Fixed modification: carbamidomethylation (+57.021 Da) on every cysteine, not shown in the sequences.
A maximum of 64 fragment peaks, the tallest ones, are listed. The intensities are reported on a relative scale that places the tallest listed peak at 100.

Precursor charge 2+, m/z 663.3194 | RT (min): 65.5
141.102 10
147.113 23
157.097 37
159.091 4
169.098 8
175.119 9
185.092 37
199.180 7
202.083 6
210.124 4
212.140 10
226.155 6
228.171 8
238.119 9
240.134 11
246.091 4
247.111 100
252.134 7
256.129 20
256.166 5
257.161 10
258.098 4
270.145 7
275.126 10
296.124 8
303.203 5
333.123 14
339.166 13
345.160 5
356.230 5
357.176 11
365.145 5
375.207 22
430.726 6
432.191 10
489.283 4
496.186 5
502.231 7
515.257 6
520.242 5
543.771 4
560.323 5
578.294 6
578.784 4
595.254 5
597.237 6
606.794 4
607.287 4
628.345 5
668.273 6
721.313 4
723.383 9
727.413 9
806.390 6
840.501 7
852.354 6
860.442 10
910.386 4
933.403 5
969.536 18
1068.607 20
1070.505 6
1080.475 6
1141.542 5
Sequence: SPATYSNMVKPM
Match confidence: 0.90
Close rivals: none found
Calculated mass: 1324.6155 Da | Share of listed intensity explained: 60% | Bonds covered: 8 of 11 | Neutral mass: 1324.624 Da
Fragment annotation: 141.10: int(PA-CO), 157.10: a2, 169.10: int(PA), 185.09: b2, 202.08: int(SN), 226.16: int(KP), 228.17: int(VK), 238.12: b3-H2O, 246.09: int(NM), 247.11: y2, 252.13: int(PAT-H2O), 256.13: b3, 270.15: int(PAT), 333.12: int(SNM), 339.17: b4-H2O, 345.16: int(NMV), 357.18: b4, 365.15: int(YSN), 375.21: y3, 432.19: int(SNMV), 496.19: int(YSNM), 502.23: b5-H2O, 520.24: b5, 721.31: b7, 806.39: y7, 852.35: b8, 933.40: b9-H2O, 1070.51: y9, 1141.54: y10

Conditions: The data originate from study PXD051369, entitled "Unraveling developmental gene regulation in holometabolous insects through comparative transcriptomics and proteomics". Sampled organism(s): Bombyx mori. Experimental condition: material: whole animal; time: egg, freshly laid (white); stage: egg. Digestion: trypsin. Run on Orbitrap Exploris 480, fragmented with HCD.